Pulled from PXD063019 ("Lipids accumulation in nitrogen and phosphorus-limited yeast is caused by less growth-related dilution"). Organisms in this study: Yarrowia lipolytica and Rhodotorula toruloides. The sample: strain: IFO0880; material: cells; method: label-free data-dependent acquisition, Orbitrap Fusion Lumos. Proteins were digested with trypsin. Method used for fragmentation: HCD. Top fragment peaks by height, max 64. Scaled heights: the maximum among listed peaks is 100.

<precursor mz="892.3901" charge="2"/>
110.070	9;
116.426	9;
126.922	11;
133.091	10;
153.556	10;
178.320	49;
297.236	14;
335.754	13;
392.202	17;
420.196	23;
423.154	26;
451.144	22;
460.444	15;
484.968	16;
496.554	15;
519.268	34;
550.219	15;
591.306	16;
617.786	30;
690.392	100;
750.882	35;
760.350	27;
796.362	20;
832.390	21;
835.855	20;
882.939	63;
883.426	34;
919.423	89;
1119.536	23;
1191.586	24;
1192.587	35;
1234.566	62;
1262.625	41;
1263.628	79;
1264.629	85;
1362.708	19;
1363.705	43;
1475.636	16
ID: IC[Trioxidation]DAVDSISSTASSHSR
Confidence: 0.40
Runners-up: n/a
Observed mass: 1782.766 Da
Identified fragments: y9 919.423, y12 1234.566, y12(2+) 617.786, y15(2+) 760.350, a4 423.154, y11 1119.536, b4 451.144, y8 832.390, y16(2+) 835.855, b5 550.219, imm(H) 110.070